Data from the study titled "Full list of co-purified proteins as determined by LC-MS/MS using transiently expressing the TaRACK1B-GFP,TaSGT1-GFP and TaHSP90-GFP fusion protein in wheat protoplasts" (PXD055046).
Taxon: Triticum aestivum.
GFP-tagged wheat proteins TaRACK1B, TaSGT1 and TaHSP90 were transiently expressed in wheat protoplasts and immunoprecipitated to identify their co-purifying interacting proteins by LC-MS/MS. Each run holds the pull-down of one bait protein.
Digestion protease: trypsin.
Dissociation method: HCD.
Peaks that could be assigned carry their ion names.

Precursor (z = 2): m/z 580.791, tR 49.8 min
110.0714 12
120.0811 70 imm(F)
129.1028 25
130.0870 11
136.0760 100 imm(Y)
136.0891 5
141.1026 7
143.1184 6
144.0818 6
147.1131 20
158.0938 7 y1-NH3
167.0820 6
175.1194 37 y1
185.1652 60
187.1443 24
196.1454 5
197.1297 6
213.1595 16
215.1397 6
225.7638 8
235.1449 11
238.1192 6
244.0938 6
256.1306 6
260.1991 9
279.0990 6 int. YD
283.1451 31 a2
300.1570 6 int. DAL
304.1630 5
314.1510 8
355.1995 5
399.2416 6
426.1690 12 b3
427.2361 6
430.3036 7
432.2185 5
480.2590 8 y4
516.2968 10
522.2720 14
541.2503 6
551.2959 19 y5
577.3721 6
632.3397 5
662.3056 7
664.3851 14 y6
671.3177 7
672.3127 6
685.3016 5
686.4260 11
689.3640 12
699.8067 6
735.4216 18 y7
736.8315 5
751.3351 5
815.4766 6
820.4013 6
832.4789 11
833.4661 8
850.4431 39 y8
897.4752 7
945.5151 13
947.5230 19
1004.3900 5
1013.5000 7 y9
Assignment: FYDALATFGR
How sure: secure
Runners-up: none close
PTMs: none | Calculated monoisotopic mass: 1159.5662 Da | Intensity explained: 44% | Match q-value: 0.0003 | Precursor neutral mass: 1159.567 Da